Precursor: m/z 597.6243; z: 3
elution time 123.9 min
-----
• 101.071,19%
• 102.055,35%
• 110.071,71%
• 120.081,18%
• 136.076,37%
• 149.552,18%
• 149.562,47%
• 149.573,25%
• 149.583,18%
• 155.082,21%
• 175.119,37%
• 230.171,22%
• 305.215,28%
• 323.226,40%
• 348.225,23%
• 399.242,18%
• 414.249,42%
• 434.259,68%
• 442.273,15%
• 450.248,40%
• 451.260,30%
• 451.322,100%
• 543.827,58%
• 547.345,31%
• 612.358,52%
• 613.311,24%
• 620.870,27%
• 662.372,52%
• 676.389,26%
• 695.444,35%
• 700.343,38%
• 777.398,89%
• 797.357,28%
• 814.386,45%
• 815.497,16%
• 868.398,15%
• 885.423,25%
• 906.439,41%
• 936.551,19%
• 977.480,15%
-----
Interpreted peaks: 101.071 (imm Q), 102.055 (imm E), 120.081 (imm F), 136.076 (imm Y), 175.119 (y1), 305.215 (whole tag), 434.259 (b1), 450.248 (y3), 547.345 (b2), 613.311 (y4), 662.372 (b3), 700.343 (y5), 777.398 (b4), 797.357 (y6-NH3), 814.386 (y6), 868.398 (y7-NH3), 885.423 (y7), 906.439 (b5), 977.480 (b6)
Rank 1: (+304.21)-EIDDEANSYFQR (almost certain)
Formula: C71[13C]7H116N18[15N]2O28
Calculated monoisotopic mass: 1789.8443 Da
Bonds covered: 10 of 11
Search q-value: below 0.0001
Source protein: CCR4-NOT transcription complex subunit 1 (Cnot1, Q6ZQ08)
Protein's organism: Mus musculus
Neutral mass: 1789.851 Da
Order not fixed by the main ion series: F10-Q11

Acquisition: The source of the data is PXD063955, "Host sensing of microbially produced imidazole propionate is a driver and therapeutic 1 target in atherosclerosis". The specimen is from Mus musculus. Peptides were produced with trypsin as the protease. MS instrument: Orbitrap Fusion | fragmentation: HCD.